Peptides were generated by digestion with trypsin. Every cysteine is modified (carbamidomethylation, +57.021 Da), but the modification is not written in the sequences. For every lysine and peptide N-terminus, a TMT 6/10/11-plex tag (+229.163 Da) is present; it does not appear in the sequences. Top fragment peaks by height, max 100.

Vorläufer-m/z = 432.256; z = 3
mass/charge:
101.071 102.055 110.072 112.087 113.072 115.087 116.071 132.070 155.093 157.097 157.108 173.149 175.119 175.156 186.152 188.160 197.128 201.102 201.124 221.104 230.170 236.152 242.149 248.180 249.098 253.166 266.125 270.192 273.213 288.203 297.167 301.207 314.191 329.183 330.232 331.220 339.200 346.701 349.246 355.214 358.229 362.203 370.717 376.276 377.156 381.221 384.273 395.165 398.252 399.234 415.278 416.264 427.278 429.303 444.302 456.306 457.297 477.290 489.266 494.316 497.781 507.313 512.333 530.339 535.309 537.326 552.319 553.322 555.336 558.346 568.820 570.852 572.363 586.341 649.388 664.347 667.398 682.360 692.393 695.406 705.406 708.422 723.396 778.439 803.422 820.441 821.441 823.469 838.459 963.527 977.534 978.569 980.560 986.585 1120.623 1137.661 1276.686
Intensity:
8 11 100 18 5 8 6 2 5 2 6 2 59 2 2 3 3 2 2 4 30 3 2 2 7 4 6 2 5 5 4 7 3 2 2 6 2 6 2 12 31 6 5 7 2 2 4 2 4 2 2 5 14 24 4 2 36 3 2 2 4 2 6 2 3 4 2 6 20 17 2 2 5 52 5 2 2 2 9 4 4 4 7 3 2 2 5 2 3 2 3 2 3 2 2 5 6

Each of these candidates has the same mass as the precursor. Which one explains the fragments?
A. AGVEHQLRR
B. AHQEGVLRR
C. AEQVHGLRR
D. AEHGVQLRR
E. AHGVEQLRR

A; AGVEHQLRR. Matched b and y ions: 13 for A, 6 for B, 6 for C, 9 for D and 9 for E.

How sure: 99%
Fragment ions: Imm-Q at 101.071; Imm-E at 102.055; Imm-H at 110.072; Imm-R-NH3 at 112.087; internal GV at 157.097; y_1-H2O at 157.108; y_1 at 175.119; intact tag at 230.170; internal QL at 242.149; internal HQ at 266.125; internal LR at 270.192; a_1 at 273.213; b_1 at 301.207; y_2-NH3 at 314.191; a_2 at 330.232; y_2 at 331.220; y_5-NH3²⁺ at 346.701; y_5²⁺ at 355.214; b_2 at 358.229; b_5²⁺ at 362.203; internal EHQ-H2O at 377.156; internal EHQ at 395.165; internal QLR at 398.252; y_3-NH3 at 427.278; a_3 at 429.303; y_3 at 444.302; b_3 at 457.297; y_8-NH3²⁺ at 489.266; y_8²⁺ at 497.781; internal HQLR at 535.309; y_4-NH3 at 555.336; a_4 at 558.346; y_4 at 572.363; b_4 at 586.341; y_5-NH3 at 692.393; a_5 at 695.406; b_5 at 723.396; y_6-NH3 at 821.441; y_6 at 838.459; y_8-NH3 at 977.534